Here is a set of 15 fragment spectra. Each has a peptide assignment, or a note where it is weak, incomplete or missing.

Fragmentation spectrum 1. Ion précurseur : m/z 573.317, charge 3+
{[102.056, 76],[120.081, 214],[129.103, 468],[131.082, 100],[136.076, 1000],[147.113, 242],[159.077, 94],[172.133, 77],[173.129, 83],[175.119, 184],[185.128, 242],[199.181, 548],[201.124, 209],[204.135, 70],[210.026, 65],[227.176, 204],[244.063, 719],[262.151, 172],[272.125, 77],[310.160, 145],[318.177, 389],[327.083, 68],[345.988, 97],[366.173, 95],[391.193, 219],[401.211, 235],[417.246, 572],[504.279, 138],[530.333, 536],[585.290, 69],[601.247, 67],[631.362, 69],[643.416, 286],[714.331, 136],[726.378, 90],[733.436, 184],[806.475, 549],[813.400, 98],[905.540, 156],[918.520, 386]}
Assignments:
- 136.08: immonium Y
- 417.25: y4
- 806.48: y7
- 199.18: LL-28 internal
- 530.33: y5
- 129.10: y1-18
- 318.18: y3
- 643.42: y6
- 147.11: y1
- 201.12: a2
- 227.18: LL internal
- 905.54: y8
- 714.33: b7
- 131.08: y2^2
- 813.40: b8
- 272.13: DGV internal
- 102.06: immonium E
Shortlist:
- LDGVEEAVVYLLVGNK [firm, 99%]
PTMs: none | Order not shown by the fragments: L1-A7

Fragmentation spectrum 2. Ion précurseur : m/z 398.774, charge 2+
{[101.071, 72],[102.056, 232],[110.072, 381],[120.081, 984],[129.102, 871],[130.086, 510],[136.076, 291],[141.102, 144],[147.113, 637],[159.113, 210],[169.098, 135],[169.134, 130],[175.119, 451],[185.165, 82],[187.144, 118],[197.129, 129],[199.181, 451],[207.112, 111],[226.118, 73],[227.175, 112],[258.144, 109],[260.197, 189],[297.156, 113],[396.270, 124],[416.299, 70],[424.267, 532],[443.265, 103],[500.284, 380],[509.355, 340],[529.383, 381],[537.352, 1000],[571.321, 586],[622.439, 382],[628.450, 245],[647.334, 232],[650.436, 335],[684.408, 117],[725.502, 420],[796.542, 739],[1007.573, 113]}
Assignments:
- 796.54: prec
- 175.12: y1
- 725.50: y6
- 529.38: y4
- 628.45: y5
- 141.10: a2
- 169.10: b2
- 416.30: y3
Shortlist:
- APVLLKR [firm, 99%]
PTMs: none | Order not shown by the fragments: L5-K6

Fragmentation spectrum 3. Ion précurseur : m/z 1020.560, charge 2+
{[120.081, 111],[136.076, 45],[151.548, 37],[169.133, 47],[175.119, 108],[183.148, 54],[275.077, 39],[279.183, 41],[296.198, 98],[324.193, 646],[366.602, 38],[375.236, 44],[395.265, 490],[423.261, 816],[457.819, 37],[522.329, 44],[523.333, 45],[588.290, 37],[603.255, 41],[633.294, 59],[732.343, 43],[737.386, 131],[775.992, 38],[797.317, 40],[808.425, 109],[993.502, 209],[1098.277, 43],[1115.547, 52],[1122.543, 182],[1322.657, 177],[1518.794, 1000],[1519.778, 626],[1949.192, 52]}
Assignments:
- 1518.79: y14
- 423.26: b4
- 324.19: b3
- 395.27: a4
- 993.50: y9
- 1122.54: y10
- 1322.66: y12
- 737.39: y6
- 808.43: y7
- 175.12: y1
- 296.20: a3
- 136.08: immonium Y
- 522.33: b5
- 375.24: y3
Shortlist:
- (pyro)-QVIVVPVSLENAAYAQTVR [firm, 99%]
PTMs: cyclisation to pyroglutamate on the N-terminus | Order not shown by the fragments: Q1-I3, P6-V7, S8-L9, N11-A12, Y14-Q16, T17-V18

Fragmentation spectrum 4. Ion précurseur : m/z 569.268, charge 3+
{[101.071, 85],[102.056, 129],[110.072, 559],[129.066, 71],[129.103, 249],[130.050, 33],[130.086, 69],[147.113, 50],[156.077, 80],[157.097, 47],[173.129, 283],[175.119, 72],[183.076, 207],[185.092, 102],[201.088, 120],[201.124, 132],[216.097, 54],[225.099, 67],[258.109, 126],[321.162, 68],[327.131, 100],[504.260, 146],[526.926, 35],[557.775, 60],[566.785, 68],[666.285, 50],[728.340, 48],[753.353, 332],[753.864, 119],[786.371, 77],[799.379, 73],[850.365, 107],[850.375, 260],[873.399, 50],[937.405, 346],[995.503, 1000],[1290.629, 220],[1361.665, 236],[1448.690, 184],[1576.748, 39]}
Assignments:
- 995.50: y10
- 110.07: immonium H
- 753.35: y16^2
- 1361.67: y14
- 1290.63: y13
- 183.08: b2-18
- 1448.69: y15
- 504.26: y5
- 102.06: a1
- 258.11: b3
- 201.09: b2
- 327.13: b4-18
- 101.07: AG-28 internal
- 799.38: y8
- 175.12: y1
- 129.07: AG internal
- 566.79: y11^2
- 321.16: y6^2
- 225.10: SH internal
- 557.78: y11-18^2
- 216.10: AGS internal
- 728.34: y7
- 1576.75: y17
- 130.05: b1
Shortlist:
- (ac)-SAGSAASHPVASHAGNSR [good, 90%]
PTMs: acetylation on the N-terminus | Order not shown by the fragments: A6-S7, P9-V10, A14-S17

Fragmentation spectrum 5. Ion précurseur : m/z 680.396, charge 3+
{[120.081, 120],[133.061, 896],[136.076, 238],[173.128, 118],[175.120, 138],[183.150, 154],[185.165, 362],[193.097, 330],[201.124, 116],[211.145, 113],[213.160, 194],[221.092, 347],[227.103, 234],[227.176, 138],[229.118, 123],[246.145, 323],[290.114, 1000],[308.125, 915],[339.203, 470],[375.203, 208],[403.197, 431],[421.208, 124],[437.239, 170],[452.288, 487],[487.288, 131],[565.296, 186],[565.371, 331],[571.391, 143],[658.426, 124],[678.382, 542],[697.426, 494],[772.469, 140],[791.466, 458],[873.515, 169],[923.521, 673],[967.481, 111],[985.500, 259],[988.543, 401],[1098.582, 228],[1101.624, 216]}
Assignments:
- 988.54: y9
- 185.17: a2
- 1101.62: y10
- 213.16: b2
- 873.52: y8
- 571.39: y5
- 772.47: y7
- 175.12: y1
- 658.43: y6
Shortlist:
- LVSVEPLTVLDTNSALLVR [good, 90%]
PTMs: none | Order not shown by the fragments: L1-V2, S3-V9, A15-V18

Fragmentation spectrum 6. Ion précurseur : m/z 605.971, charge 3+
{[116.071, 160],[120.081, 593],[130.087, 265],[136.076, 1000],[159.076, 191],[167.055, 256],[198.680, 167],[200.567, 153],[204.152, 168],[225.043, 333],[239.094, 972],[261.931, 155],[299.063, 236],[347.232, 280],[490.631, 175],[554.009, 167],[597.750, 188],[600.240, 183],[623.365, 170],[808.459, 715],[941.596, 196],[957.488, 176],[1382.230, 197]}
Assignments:
- 136.08: immonium Y
- 808.46: y7
- 347.23: y3
- 130.09: y1-17
- 623.37: y5
Shortlist:
- STDAYEELVANYISLK [tentative, 60%]

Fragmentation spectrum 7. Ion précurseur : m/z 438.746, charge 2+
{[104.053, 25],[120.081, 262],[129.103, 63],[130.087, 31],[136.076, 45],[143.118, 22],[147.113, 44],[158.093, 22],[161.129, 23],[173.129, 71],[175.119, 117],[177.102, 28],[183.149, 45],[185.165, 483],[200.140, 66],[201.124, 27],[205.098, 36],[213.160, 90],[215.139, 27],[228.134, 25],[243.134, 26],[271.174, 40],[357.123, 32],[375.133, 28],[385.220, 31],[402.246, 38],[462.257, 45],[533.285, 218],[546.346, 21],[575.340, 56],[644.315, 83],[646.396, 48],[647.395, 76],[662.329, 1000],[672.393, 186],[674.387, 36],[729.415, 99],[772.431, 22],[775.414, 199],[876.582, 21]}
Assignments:
- 120.08: immonium F
- 672.39: y6
- 729.42: y7
- 129.10: y1-18
- 575.34: y5
- 462.26: y4
- 147.11: y1
- 205.10: b2
- 130.09: y1-17
- 177.10: a2
Shortlist:
- FGPIESVK [firm, 99%]
PTMs: none | Order not shown by the fragments: E5-V7

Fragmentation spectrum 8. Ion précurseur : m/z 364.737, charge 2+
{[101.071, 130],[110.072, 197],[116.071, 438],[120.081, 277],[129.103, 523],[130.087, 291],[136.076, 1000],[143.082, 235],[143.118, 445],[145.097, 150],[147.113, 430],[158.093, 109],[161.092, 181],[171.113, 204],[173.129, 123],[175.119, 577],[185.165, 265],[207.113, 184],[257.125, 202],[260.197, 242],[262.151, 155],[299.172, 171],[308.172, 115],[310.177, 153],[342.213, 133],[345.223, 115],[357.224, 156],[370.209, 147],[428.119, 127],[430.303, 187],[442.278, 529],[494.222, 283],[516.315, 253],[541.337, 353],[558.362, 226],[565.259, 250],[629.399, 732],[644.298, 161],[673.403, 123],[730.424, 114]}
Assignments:
- 629.40: y6
- 129.10: y1-18
- 143.12: a2
- 147.11: y1
- 541.34: y5-17
- 130.09: y1-17
- 260.20: y2
- 558.36: y5
- 171.11: b2
- 257.13: AQG internal
- 430.30: y4
- 299.17: b3
- 370.21: AQGI internal
- 101.07: immonium Q
Shortlist:
- VAQGIIK [firm, 98%]
PTMs: none | Order not shown by the fragments: G4-I5

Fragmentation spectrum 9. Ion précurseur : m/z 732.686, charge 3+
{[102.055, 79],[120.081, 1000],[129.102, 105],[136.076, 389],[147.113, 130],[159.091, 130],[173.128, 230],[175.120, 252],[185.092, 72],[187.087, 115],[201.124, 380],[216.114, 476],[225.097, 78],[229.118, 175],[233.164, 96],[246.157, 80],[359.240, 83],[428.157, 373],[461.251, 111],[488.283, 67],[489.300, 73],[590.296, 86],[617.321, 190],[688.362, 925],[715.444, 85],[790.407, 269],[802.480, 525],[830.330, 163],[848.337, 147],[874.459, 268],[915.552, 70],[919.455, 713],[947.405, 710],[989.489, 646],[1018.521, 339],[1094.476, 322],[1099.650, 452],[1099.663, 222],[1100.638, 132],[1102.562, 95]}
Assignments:
- 120.08: immonium F
- 688.36: y6
- 947.41: b8
- 989.49: y9
- 136.08: immonium Y
- 201.12: EV-28 internal
- 1094.48: b9
- 874.46: y8
- 175.12: y1
- 617.32: y5
- 229.12: EV internal
- 830.33: b7-18
- 848.34: b7
- 1102.56: y10
- 359.24: y3
- 246.16: y2
- 102.06: immonium E
- 225.10: b2
- 488.28: y4
Shortlist:
- SHYETTEVFIDSVAEELAR [firm, 99%]
PTMs: none | Order not shown by the fragments: S1-H2, Y3-E7, S12-V13

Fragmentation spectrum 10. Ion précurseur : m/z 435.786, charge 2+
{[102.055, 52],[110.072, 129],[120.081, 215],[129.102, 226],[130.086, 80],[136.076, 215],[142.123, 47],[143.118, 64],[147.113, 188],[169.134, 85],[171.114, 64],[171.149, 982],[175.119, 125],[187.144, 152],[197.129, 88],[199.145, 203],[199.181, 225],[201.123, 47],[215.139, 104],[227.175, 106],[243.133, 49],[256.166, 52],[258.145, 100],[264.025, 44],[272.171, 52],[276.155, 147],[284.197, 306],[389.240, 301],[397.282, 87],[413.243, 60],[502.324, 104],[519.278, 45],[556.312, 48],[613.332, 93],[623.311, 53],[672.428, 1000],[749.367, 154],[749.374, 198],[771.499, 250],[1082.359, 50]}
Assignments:
- 672.43: y6
- 171.15: a2
- 284.20: GLI internal
- 389.24: y3
- 771.50: y7
- 129.10: y1-18
- 199.18: LI-28 internal
- 199.15: b2
- 147.11: y1
- 276.16: y2
- 227.18: LI internal
- 502.32: y4
- 215.14: LE-28 internal
- 258.15: y2-18
- 397.28: GLIL internal
- 130.09: y1-17
- 143.12: GL-28 internal
- 171.11: GL internal
- 102.06: immonium E
- 256.17: b3
- 243.13: LE internal
Shortlist:
- VVGLILEK [firm, 99%]
PTMs: none | Order not shown by the fragments: none

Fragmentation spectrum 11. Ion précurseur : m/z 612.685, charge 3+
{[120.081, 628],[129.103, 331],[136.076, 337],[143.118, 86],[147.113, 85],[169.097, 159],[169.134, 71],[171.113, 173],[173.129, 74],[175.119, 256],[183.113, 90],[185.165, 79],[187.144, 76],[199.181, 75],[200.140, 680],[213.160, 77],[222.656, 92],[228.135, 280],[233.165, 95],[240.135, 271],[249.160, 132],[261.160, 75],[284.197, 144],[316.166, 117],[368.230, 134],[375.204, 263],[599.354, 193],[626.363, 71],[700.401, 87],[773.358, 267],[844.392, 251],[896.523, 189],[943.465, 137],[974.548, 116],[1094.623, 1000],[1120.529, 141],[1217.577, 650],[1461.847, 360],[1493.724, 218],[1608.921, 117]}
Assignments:
- 1094.62: y10
- 200.14: a2
- 120.08: immonium F
- 1461.85: y14
- 228.14: b2
- 240.14: PAA internal
- 375.20: b3
- 175.12: y1
- 599.35: y5
- 896.52: y8
- 169.10: PA internal
- 368.23: PAAK internal
- 316.17: FPA internal
- 1608.92: y15
- 233.17: LF-28 internal
- 700.40: y6
- 185.17: VL-28 internal
- 213.16: VL internal
- 261.16: LF internal
Shortlist:
- NLFPAAKPTPVTPVLDR [good, 90%]
PTMs: none | Order not shown by the fragments: N1-L2, P4-K7, P8-T9, P10-V11, P13-D16

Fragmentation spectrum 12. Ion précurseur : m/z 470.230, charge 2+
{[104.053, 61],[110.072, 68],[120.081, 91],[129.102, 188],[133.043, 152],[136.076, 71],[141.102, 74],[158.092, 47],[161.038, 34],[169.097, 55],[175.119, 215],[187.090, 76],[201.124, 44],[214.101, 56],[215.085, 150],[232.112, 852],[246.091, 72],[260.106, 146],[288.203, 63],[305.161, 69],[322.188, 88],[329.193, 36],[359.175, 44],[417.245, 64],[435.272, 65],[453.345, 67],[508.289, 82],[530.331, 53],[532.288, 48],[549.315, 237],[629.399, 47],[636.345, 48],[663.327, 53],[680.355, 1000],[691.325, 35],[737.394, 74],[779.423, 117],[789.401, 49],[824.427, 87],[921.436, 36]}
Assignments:
- 680.36: y5
- 232.11: a2
- 549.32: y4
- 175.12: y1
- 133.04: a1
- 260.11: b2
- 779.42: y6
- 120.08: immonium F
- 322.19: y2
- 246.09: MN internal
- 305.16: y2-17
- 435.27: y3
- 104.05: immonium M
- 663.33: y5-17
- 532.29: y4-17
- 158.09: y1-17
- 359.18: MNI internal
Shortlist:
- C(cam)VMNIFR [firm, 99%]
PTMs: carbamidomethylation on C1 | Order not shown by the fragments: none

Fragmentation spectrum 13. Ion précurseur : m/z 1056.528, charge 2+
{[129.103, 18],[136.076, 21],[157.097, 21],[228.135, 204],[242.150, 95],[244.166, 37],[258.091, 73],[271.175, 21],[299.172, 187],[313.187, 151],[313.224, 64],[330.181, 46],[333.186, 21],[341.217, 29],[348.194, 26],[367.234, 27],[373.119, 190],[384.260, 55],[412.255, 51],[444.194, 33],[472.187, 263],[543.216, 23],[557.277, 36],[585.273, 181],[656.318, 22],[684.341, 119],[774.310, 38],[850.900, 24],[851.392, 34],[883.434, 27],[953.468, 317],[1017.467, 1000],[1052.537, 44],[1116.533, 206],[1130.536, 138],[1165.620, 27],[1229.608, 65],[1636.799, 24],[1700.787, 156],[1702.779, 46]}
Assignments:
- 1017.47: y10
- 953.47: y10-64
- 472.19: PC(cam)DV internal
- 1116.53: y11
- 228.14: b3
- 373.12: PC(cam)D internal
- 585.27: PC(cam)DVI internal
- 1700.79: y16
- 313.19: GAIA internal
- 684.34: PC(cam)DVIV internal
- 242.15: GAI internal
- 258.09: PC(cam) internal
- 1229.61: y12
- 313.22: a4
- 384.26: a5
- 412.26: b5
- 1052.54: y11-64
- 244.17: y2
- 341.22: b4
- 883.43: b9
- 1165.62: y12-64
- 1636.80: y16-64
- 850.90: y16^2
- 157.10: b2
- 129.10: a2
Shortlist:
- VGAIAPC(cam)DVIVPAGNTGM(ox)EPK [good, 90%]
PTMs: carbamidomethylation on C7 and oxidation on M18 | Order not shown by the fragments: V1-G2, P6-V9, P12-E19, P20-K21

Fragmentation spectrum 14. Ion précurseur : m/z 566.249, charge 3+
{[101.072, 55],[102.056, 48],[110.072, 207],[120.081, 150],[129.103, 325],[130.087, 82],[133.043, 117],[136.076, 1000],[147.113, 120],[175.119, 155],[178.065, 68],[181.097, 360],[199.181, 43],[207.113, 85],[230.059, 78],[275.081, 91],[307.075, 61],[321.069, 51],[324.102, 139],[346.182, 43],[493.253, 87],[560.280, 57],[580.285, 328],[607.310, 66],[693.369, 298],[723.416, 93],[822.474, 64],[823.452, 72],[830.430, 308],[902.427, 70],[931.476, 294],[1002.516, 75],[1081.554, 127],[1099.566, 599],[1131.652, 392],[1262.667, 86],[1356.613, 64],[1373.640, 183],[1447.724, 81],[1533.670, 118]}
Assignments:
- 136.08: immonium Y
- 1099.57: y10
- 580.29: y5
- 830.43: y7
- 693.37: y6
- 931.48: y8
- 110.07: immonium H
- 1373.64: y12
- 175.12: y1
- 120.08: immonium F
- 324.10: b2
- 1081.55: y10-18
- 1533.67: y13
- 133.04: immonium C(cam)
- 275.08: C(cam)N internal
- 493.25: y4
- 1002.52: y9
- 607.31: y11^2
- 1356.61: y12-17
- 321.07: C(cam)C(cam) internal
- 346.18: y3
Shortlist:
- YC(cam)C(cam)NPATHLSFGNR [firm, 99%]
PTMs: carbamidomethylation on C2 and carbamidomethylation on C3 | Order not shown by the fragments: G12-N13

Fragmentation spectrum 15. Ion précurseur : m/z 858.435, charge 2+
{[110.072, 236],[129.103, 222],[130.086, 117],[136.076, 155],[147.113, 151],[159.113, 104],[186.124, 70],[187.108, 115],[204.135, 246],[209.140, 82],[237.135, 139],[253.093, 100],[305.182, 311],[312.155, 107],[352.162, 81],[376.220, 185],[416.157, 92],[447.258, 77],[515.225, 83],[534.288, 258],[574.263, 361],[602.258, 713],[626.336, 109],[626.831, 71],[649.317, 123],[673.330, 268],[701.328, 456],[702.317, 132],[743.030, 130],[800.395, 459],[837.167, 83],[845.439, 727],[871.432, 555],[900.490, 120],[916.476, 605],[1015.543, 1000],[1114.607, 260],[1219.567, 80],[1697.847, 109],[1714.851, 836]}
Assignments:
- 1015.54: y11
- 845.44: y9
- 602.26: b5
- 916.48: y10
- 871.43: b8
- 800.40: b7
- 701.33: b6
- 574.26: a5
- 305.18: y3
- 673.33: a6
- 1114.61: y12
- 534.29: y6
- 204.14: y2
- 110.07: immonium H
- 129.10: y1-18
- 376.22: y4
- 136.08: immonium Y
- 147.11: y1
- 237.14: HV internal
- 649.32: y7
- 130.09: y1-17
- 187.11: b2
- 626.34: y13^2
- 312.16: PVD internal
- 159.11: a2
- 253.09: DH internal
- 416.16: YDH internal
- 515.23: VYDH internal
- 209.14: HV-28 internal
- 352.16: DHV internal
- 447.26: y5
- 186.12: y2-18
Shortlist:
- SVYDHVVAPVDSAATGK [firm, 99%]
PTMs: none | Order not shown by the fragments: S1-V2, Y3-D4, P9-V10

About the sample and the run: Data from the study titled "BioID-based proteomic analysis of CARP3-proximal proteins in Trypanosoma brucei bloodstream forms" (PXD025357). The biological source of the sample is Trypanosoma brucei. Protease: trypsin. The spectra were recorded on Q Exactive. Note that fragments of known charge are reported as if singly charged.